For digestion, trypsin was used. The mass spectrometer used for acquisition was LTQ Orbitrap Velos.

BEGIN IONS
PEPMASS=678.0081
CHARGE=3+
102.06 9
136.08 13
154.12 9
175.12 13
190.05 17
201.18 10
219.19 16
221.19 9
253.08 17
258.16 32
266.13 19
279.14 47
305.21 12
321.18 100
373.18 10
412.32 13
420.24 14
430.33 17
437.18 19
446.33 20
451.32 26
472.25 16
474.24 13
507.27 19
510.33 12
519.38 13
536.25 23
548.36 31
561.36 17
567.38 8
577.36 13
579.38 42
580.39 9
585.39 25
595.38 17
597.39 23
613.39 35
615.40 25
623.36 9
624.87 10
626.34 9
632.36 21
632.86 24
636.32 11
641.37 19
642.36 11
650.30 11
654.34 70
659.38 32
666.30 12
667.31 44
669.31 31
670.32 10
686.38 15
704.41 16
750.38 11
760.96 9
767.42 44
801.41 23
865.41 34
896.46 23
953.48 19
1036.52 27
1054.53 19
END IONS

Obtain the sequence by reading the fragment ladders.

Precursor m/z = 678.0081, charge = 3+, neutral mass = 2031.002 Da.

The y-ion series, read from the C-terminus, with a start of 19.018 (water plus a proton):
y1 175.12: +156.10 = R
y3 437.18: +262.06 = a mass that would fit D + M(+15.99)
y4 536.25: +99.07 = V
y6 750.38: +214.13 = a mass that would fit L/I + T
y7 865.41: +115.03 = D
From the end of the y ladder to the whole peptide (MH+): 1166.60 = an unresolved gap

The b series goes from the N-terminus, and its starting value is a proton (1.007):
b1 420.24: +419.23 = D with the terminal +304.21
b2 507.27: +87.03 = S
b3 654.34: +147.07 = F
b4 767.42: +113.08 = L/I
b5 896.46: +129.04 = E
b6 953.48: +57.02 = G
b7 1054.53: +101.05 = T

Given the precursor mass, the b ion at 1054.53 and the y ion at 865.41 break bonds that are 113.08 apart: L/I

Combined: [iTRAQ8plex]-DSFLEGTLD<gap 214.13>V<gap 262.06>R. These steps give only the mass of each gap. L is written for L/I.

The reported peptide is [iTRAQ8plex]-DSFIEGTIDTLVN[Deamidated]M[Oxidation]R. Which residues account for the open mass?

214.13 Da is TL, whose residues add up to 214.132.
262.06 Da is N[Deamidated]M[Oxidation], whose residues add up to 262.062.
Peptide mass: 2031.014 Da (calculated).

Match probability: 98%
Ions assigned: 654.34 b3; 767.42 b4; 865.41 y7; 258.16 y2-CH4SO; 1036.52 b7-H2O; 801.41 y7-CH4SO; 536.25 y4; 896.46 b5; 507.27 b2; 1054.53 b7; 953.48 b6; 437.18 y3; 472.25 y4-CH4SO; 686.38 y6-CH4SO; 420.24 b1; 175.12 y1; 305.21 intact tag; 750.38 y6; 636.32 b3-H2O; 373.18 y3-CH4SO; 102.06 Imm-E; 626.34 a3